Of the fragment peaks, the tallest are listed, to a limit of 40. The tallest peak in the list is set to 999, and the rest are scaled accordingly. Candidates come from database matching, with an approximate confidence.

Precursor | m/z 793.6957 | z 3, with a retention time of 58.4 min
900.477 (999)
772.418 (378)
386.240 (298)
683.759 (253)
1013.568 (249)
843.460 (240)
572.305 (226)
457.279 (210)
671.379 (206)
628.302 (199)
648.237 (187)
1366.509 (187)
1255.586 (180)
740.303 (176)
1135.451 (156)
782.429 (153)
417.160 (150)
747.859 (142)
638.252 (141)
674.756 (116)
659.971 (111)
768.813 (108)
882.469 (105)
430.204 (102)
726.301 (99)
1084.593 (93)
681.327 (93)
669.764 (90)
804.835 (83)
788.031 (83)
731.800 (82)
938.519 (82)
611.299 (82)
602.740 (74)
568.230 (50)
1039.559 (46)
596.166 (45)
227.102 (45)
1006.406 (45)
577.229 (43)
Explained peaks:
386.240 → y4
457.279 → y5 +A
572.305 → y6 +D
671.379 → y7 +V
772.418 → y8 +T
843.460 → y9 +A
900.477 → y10 +G
1013.568 → y11 +L
1084.593 → y12 +A
430.204 → b4
1006.406 → b9
1135.451 → b10 +E
568.230 → b10(2+)
648.237 → b11(2+) +C[Carbamidomethyl]
1366.509 → b12 +A
683.759 → b12(2+)
740.303 → b13(2+) +L
768.813 → b14(2+) +G
882.469 → y10-H2O
674.756 → b12-H2O(2+)
731.800 → b13-NH3(2+)
788.031 → p-NH3(3+)
Candidates:
- SEGRPFGC[Carbamidomethyl]DEC[Carbamidomethyl]ALGATVDAPAAK (99%)
Mods: carbamidomethylation on C8 and carbamidomethylation on C11
Chemical formula: C98H155N29O36S2
Monoisotopic mass: 2378.0631 Da
Precursor error: +0.9 ppm
Bonds covered: 12 of 22
Protein: Zinc finger protein 467 (ZNF467, Q7Z7K2)
Residues: 379-401
Organism: Homo sapiens

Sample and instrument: Organism of origin: Homo sapiens. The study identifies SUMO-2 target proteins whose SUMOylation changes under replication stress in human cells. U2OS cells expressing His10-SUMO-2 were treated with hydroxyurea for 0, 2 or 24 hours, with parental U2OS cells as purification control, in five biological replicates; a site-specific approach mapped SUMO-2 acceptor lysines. Conditions of this sample: strain: U2OS; treatment: untreated; time: 0 h; extract: His10-SUMO-2 conjugate purification (denaturing). Digest: trypsin. Fragmentation method: HCD.